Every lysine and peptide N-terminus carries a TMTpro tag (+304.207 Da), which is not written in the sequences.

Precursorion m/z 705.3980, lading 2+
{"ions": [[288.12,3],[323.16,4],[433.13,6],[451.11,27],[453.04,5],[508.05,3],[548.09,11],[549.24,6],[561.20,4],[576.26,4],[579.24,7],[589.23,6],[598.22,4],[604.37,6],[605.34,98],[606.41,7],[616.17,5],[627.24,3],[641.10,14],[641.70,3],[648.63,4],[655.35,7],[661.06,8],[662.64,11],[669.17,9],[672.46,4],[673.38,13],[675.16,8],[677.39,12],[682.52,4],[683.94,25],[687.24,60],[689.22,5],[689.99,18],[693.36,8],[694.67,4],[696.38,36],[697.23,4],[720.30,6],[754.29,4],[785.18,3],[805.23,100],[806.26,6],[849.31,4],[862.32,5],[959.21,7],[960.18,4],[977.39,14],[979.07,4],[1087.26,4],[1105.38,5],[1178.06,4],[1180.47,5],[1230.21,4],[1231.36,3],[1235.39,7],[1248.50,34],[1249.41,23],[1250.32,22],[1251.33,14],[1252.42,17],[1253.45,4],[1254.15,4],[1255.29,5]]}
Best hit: QQEDGPK - confident, 99%
Mods: only the fixed ones
Bonds covered: 6 of 6
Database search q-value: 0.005
Source protein: General transcription factor IIF subunit 1 (Gtf2f1, Q3THK3)
Position in protein: 293-299
Taxon: Mus musculus
Precursor neutral mass: 1408.781 Da
Termini: one end was not made by the enzyme
Order not fixed by the main ion series: none
Fragment annotation: 805.23 (b(4)); 605.34 (y(3)); 696.38 (parent-H2O++); 451.11 (y(1)); 689.99 (b(3)); 977.39 (y(6)); 673.38 (b(3)-NH3); 548.09 (y(2)); 606.41 (y(3) isotope); 806.26 (b(4) isotope); 720.30 (y(4)); 862.32 (b(5)); 561.20 (b(2)); 849.31 (y(5))

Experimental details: Species of origin: Mus musculus. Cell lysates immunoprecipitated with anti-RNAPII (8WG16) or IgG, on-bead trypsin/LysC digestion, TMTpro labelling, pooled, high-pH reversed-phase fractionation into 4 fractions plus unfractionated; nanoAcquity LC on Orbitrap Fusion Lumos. Proteolytic enzyme: trypsin. Spectra were recorded on Orbitrap Fusion Lumos using CID fragmentation. MS2 resolution: low (0.5 m/z tolerance).